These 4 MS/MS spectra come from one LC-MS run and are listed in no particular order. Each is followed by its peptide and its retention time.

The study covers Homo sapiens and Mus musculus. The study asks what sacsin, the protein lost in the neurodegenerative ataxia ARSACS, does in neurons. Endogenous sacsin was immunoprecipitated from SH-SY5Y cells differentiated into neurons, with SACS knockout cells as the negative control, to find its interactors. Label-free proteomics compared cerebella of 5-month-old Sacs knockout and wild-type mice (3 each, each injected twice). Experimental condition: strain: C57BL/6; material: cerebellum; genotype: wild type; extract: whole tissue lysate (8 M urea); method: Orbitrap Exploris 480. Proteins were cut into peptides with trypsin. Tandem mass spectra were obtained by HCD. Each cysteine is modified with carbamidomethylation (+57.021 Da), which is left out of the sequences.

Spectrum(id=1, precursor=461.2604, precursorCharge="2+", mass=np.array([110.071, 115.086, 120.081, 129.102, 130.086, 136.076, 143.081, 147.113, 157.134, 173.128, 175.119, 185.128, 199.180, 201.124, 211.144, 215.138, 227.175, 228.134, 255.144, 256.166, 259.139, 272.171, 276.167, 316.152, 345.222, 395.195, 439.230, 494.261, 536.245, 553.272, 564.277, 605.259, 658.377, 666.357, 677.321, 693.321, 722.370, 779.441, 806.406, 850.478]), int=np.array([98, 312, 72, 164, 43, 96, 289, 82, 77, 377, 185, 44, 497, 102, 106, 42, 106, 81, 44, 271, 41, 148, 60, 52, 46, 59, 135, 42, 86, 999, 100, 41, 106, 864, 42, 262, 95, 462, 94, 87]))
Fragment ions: 175.119 y1 +R; 276.167 y2 +T; 439.230 y3 +Y; 553.272 y4 +N; 666.357 y5 +I; 779.441 y6 +L; 850.478 y7 +A; 143.081 b2 +AA; 256.166 b3 +L; 259.139 y2-NH3; 536.245 y4-NH3; 115.086 a2; 157.134 internal AL-CO; 185.128 internal AL; 199.180 internal LI-CO; 227.175 internal LI; 228.134 internal IN; 136.076 imm. Y
Candidate sequences: {"AALINYTR": 0.99}
Likely interfering peptide: SLDLVTM[Oxidation]K, charge 2, m/z 461.75; its peaks: 147.113 y1; 201.124 b2; 316.152 b3; 395.195 y3; 494.261 y4; 722.370 y6
Recorded at 29.7 min

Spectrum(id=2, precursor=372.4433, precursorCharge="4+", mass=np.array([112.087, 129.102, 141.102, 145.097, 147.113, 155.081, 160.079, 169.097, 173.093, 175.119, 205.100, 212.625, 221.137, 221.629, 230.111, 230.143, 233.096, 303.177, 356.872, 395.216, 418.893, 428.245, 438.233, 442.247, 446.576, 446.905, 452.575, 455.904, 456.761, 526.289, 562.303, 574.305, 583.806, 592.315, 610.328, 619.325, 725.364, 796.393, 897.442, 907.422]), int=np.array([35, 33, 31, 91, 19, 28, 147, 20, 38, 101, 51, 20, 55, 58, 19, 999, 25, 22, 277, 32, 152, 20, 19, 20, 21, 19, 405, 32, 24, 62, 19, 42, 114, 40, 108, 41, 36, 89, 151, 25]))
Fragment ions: 175.119 y1 +R; 230.143 y3^2 +QR; 574.305 y4 +D; 428.245 y7^2 +LPA; 356.872 y9^3 +GR; 592.315 y10^2 +D; 395.216 y10^3; 418.893 y11^3 +A; 452.575 y12^3 +T; 233.096 b2 +MT; 442.247 y3-NH3; 221.629 y3-NH3^2; 725.364 y6-NH3; 526.289 y9-NH3^2; 583.806 y10-NH3^2; 619.325 y11-NH3^2; 205.100 a2; 141.102 internal PA-CO; 145.097 internal TA-CO; 155.081 internal TA-H2O; 169.097 internal PA; 173.093 internal TA; 112.087 imm. R-NH3
Candidate sequences: {"MTADGRLPADQRR": 0.99}
Recorded at 16.4 min

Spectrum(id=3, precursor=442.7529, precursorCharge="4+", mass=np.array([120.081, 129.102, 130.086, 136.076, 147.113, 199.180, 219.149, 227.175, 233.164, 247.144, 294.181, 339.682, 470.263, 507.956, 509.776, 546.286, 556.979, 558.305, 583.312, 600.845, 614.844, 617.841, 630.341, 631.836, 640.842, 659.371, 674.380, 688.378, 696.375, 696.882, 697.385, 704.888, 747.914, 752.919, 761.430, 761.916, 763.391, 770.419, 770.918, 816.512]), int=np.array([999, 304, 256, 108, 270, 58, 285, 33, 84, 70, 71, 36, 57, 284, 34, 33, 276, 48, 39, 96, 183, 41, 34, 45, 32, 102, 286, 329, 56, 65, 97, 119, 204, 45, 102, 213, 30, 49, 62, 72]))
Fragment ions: 147.113 y1 +K; 294.181 y2 +F; 816.512 y7; 704.888 y12^2; 470.263 y12^3; 761.430 y13^2 +L; 507.956 y13^3; 556.979 y14^3 +F; 247.144 b2 +VF; 688.378 b6; 129.102 y1-H2O; 130.086 y1-NH3; 696.375 y12-NH3^2; 752.919 y13-NH3^2; 219.149 a2; 120.081 imm. F; 136.076 imm. Y; 696.882 y12-NH3^2+i; 697.385 y12-NH3^2+2i
Candidate sequences: {"VFLGRDTYGVRPLFK": 0.99}
Recorded at 48.5 min

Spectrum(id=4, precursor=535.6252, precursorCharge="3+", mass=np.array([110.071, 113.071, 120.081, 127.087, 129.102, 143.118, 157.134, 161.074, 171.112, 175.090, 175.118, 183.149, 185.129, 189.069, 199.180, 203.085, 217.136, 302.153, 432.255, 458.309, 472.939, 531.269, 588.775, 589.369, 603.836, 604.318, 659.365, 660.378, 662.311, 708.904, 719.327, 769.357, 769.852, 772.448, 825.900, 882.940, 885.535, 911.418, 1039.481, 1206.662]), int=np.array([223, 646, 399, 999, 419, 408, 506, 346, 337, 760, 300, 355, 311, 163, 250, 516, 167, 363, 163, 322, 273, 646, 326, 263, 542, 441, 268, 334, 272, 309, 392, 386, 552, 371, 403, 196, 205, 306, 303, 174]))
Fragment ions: 175.118 y1 +R; 531.269 y4 +PMQ; 659.365 y5 +K; 772.448 y6 +L; 885.535 y7 +I; 1206.662 y10 +SSF; 603.836 y10^2; 660.378 y11^2 +L; 708.904 y12^2 +P; 472.939 y12^3; 189.069 b2 +GM; 161.074 a2; 120.081 imm. F
Candidate sequences: {"GMPLSSFILKPMQR": 0.90, "GMPLSSFLLKPMQR": 0.05}
Recorded at 63.4 min